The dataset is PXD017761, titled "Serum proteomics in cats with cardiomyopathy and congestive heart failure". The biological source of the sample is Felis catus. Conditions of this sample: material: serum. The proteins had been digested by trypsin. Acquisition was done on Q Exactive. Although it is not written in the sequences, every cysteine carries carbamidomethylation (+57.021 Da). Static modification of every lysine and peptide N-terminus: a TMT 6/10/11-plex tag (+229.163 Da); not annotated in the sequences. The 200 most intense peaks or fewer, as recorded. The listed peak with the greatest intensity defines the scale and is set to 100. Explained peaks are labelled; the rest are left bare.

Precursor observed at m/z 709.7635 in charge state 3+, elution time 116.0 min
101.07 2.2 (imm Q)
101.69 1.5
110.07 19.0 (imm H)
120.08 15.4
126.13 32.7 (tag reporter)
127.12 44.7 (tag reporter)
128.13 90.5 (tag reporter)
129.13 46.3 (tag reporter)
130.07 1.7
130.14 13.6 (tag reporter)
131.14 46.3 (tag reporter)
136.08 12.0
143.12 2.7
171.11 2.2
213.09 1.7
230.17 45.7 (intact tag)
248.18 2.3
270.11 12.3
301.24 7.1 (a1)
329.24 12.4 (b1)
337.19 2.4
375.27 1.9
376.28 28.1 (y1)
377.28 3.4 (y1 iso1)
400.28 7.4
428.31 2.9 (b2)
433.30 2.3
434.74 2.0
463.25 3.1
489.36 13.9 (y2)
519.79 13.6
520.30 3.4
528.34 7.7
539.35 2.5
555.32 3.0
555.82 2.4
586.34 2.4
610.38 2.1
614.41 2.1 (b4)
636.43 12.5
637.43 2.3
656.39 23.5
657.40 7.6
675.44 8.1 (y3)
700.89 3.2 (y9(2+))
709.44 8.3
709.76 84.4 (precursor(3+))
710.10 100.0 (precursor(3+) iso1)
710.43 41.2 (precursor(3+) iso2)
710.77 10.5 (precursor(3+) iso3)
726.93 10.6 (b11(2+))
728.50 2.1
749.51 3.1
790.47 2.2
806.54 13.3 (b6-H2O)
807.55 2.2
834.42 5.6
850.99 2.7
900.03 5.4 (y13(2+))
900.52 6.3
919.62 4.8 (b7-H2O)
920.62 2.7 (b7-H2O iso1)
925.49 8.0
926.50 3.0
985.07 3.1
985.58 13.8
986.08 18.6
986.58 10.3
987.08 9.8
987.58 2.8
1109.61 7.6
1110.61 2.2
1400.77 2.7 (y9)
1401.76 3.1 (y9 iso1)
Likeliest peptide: VVSVLPILHQDWLK plus a sodium ion in place of a proton (+21.982 Da), site not determined - highly likely